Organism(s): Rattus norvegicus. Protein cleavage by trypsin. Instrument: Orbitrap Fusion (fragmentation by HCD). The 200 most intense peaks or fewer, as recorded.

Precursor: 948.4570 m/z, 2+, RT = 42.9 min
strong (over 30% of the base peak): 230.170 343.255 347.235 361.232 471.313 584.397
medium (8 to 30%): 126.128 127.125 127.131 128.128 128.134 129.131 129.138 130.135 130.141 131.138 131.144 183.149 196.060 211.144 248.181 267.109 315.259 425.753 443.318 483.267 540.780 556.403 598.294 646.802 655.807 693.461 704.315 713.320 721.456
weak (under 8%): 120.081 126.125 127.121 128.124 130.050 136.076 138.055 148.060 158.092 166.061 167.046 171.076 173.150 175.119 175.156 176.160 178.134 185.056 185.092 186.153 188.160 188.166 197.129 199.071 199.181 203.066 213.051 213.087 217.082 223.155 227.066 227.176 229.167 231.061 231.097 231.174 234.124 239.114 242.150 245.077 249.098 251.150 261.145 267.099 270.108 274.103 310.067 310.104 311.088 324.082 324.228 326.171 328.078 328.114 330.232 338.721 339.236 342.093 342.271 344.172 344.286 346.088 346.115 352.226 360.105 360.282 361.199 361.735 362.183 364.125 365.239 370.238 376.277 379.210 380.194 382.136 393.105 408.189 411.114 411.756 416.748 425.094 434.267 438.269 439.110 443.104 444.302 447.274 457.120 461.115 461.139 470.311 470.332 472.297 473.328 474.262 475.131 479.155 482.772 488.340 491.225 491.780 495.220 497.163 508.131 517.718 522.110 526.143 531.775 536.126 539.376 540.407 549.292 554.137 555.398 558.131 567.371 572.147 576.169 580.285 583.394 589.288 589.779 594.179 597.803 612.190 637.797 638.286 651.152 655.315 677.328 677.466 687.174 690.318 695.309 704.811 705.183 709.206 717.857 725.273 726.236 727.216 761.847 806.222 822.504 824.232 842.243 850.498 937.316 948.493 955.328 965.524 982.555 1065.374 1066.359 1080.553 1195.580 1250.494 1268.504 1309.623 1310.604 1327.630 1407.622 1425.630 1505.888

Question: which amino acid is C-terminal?
The residue is glutamate (E).

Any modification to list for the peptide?
Modified: yes (a TMT 6/10/11-plex tag on the N-terminus).

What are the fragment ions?
  148.060 y1
  261.145 y2
  343.255 b1
  471.313 b2
  584.397 b3
  721.456 b4
  850.498 b5
  965.524 b6
  1080.553 b7
  540.780 b7++
  1195.580 b8
  598.294 b8++
  1310.604 b9
  655.807 b9++
  1425.630 b10
  713.320 b10++
  761.847 b11++
  130.050 y1-H2O
  567.371 b3-NH3
  531.775 b7-H2O++
  589.288 b8-H2O++
  589.779 b8-NH3++
  646.802 b9-H2O++
  1407.622 b10-H2O
  704.315 b10-H2O++
  315.259 a1
  443.318 a2
  556.403 a3
  693.461 a4
  822.504 a5
  183.149 internal PL-CO
  185.092 internal DP-CO
  199.181 internal LI-CO
  203.066 internal DD-CO
  211.144 internal PL
  213.087 internal DP
  217.082 internal ED-CO
  223.155 internal LH-CO
  227.066 internal ED-H2O
  227.176 internal LI
  231.061 internal DD
  239.114 internal HE-CO
  242.150 internal QL
  245.077 internal ED
  249.098 internal HE-H2O
  251.150 internal LH
  267.109 internal HE
  324.228 internal PLI
  326.171 internal DPL
  328.114 internal DDP
  342.093 internal EDD-H2O
  346.088 internal DDD
  360.105 internal EDD
  362.183 internal LHE-H2O
  364.125 internal HED-H2O
  379.210 internal QLH
  380.194 internal LHE
  382.136 internal HED
  461.115 internal DDDD
  475.131 internal EDDD
  495.220 internal LHED
  497.163 internal HEDD
  230.170 intact tag
  126.125 reporter
  126.128 reporter
  127.121 reporter
  127.125 reporter
  127.131 reporter
  128.124 reporter
  128.128 reporter
  128.134 reporter
  129.131 reporter
  129.138 reporter
  130.135 reporter
  130.141 reporter
  131.138 reporter
  131.144 reporter
  231.174 intact tag M+1
  704.811 b10-H2O++ M+1

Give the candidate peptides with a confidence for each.
1. (+229.16)-LQLHEDDDDDPLIE, probability 0.99

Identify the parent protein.
bis(5'-adenosyl)-triphosphatase (Enpp4, A0ABK0LW61), residues 592 to 605.

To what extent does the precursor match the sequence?
Compared with the calculated m/z (948.4572), the error amounts to -0.2 ppm.

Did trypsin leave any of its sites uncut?
No.

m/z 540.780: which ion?
At m/z 540.780: b7++, corresponding to the first 7 residues (LQLHEDD), charge 2+.